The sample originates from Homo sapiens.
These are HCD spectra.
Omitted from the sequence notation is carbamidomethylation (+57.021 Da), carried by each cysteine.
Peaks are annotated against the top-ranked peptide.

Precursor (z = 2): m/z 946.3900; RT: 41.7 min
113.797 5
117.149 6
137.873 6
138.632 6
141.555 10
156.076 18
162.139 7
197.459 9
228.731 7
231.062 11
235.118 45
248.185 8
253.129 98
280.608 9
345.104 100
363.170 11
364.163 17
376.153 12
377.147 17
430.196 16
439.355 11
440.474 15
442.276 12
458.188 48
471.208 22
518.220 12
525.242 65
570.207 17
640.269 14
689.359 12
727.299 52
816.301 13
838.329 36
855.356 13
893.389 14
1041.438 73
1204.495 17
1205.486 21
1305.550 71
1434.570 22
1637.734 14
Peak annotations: 156.076 (y1), 253.129 (y2), 525.242 (y5), 640.269 (y6), 727.299 (y7), 855.356 (y8), 1041.438 (y9), 1204.495 (y10), 1305.550 (y11), 231.062 (b2), 345.104 (b3), 458.188 (b4), 235.118 (y2-H2O), 364.163 (y3-NH3), 838.329 (y8-NH3), 570.207 (b5-NH3), 430.196 (a4)
Best candidate: DDNLETYWQSDGSQPH
Probability: 0.99
Next best: none found
PTMs: none
Molecular formula: C80H110N22O32
Theoretical neutral mass: 1890.7656 Da
Matched intensity: 72%
Source protein: Anaphase-promoting complex subunit 10 (ANAPC10, Q9UM13)
Position in protein: 47-62
Protein's organism: Homo sapiens